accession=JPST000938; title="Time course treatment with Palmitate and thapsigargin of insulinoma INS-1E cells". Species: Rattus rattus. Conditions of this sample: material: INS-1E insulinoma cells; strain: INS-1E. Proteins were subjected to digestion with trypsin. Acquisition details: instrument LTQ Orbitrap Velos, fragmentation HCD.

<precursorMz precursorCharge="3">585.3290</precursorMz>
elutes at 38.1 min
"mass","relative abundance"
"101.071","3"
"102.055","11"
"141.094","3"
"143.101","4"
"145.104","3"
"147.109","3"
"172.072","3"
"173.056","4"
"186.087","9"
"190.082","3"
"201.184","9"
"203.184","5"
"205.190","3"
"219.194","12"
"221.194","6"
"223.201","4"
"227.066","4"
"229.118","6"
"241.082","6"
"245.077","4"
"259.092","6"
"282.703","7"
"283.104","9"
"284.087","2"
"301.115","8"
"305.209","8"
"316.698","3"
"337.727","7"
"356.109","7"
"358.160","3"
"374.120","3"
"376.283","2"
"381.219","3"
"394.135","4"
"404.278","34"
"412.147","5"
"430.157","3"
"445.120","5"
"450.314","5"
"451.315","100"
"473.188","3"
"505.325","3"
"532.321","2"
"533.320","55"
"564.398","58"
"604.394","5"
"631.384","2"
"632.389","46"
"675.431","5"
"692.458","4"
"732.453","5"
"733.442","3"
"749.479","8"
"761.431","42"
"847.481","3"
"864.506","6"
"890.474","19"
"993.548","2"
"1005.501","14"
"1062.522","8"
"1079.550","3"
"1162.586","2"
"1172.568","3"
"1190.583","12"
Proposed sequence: (itraq8)-VEVEEDGQLK(itraq8) - 0.99
Molecular formula: C62[13C]14H128N18[15N]2O26
Theoretical neutral mass: 1752.9719 Da
Cleavages seen: 9 of 9
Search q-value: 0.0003
Measured neutral mass: 1752.965 Da
Residues the ladder does not order: none
Peak annotations: y1 (451.32); y2 (564.40); y2²⁺ (282.70); y3 (692.46); y4 (749.48); y5 (864.51); y6 (993.55); b1 (404.28); b2 (533.32); b3 (632.39); b4 (761.43); b5 (890.47); b6 (1005.50); b7 (1062.52); b8 (1190.58); y3-NH3 (675.43); y4-NH3 (732.45); y5-NH3 (847.48); b8-H2O (1172.57); a1 (376.28); a2 (505.33); a3 (604.39); a4 (733.44); a8 (1162.59); DG internal (173.06); GQ internal (186.09); ED-H2O internal (227.07); EV internal (229.12); EE-H2O internal (241.08); ED internal (245.08); EE internal (259.09); DGQ internal (301.12); EED-H2O internal (356.11); EVE internal (358.16); EED internal (374.12); EDGQ internal (430.16); VEED internal (473.19); Imm-Q (101.07); Imm-E (102.06); cleaved tag (305.21)